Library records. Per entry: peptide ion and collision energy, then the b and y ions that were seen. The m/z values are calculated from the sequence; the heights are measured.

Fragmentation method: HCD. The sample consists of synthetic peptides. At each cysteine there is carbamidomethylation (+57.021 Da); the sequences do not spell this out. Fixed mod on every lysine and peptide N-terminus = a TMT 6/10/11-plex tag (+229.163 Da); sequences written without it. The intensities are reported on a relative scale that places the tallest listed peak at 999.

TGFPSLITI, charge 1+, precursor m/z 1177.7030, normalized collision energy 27
331.218	110	b1
388.239	90	b2
535.308	899	b3
632.361	40	b4
643.403	200	y6
719.393	210	b5
790.471	30	y7
832.477	629	b6
847.492	30	y8
945.561	999	b7
1046.608	370	b8

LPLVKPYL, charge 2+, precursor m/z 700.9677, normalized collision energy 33
343.254	999	b1
392.218	60	y3
440.307	20	b2
505.362	340	b5++
529.844	90	y7++
553.391	40	b3
553.889	10	b6++
635.420	110	b7++
652.460	60	b4
749.476	100	y4
848.544	40	y5
961.628	10	y6
1009.717	20	b5
1058.681	430	y7

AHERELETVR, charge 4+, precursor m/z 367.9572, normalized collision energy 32
175.119	839	y1
188.121	40	y3++
219.637	220	b2++
241.808	170	b4+++
274.187	500	y2
284.158	60	b3++
284.822	669	b5+++
301.207	440	b1
322.517	70	b6+++
362.209	300	b4++
365.531	50	b7+++
375.235	999	y3
390.207	80	y9+++
426.730	959	b5++
438.266	150	b2
451.756	150	y7++
483.272	440	b6++
504.278	270	y4
516.278	440	y8++
547.793	340	b7++
567.309	90	b3
584.807	70	y9++
617.362	30	y5
746.404	30	y6

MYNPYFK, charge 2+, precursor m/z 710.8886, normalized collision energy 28
361.211	569	b1
376.276	270	y1
392.234	30	y4++
523.344	220	y2
524.274	450	b2
638.317	859	b3
686.407	80	y3
735.370	50	b4
783.460	999	y4
897.503	370	y5
898.433	140	b5
1045.501	140	b6
1060.567	360	y6

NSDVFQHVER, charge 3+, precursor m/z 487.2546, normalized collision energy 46
175.119	350	y1
270.648	30	y4++
304.162	80	y2
344.213	110	b1
403.230	150	y3
431.245	130	b2
540.289	120	y4
546.272	999	b3
645.341	120	b4
668.347	40	y5
792.409	30	b5
815.416	20	y6

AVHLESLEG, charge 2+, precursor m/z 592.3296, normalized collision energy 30
205.082	50	y2
301.207	10	b1
318.166	30	y3
325.713	110	b4++
390.234	569	b5++
400.276	50	b2
405.198	30	y4
433.750	999	b6++
490.292	240	b7++
537.335	230	b3
554.814	759	b8++
650.419	100	b4
779.461	140	b5
866.493	50	b6
979.577	20	b7

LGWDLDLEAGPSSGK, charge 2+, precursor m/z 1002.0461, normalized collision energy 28
343.254	290	b1
376.276	170	y1
400.276	160	b2
433.297	200	y2
520.329	110	y3
586.355	180	b3
701.382	999	b4
704.414	360	y5
761.435	649	y6
814.466	160	b5
832.473	749	y7
929.493	979	b6
961.515	370	y8
1042.577	200	b7
1074.599	699	y9
1171.620	440	b8
1189.626	240	y10
1242.657	470	b9
1299.678	250	b10
1302.710	569	y11
1417.737	90	y12
1660.838	170	y14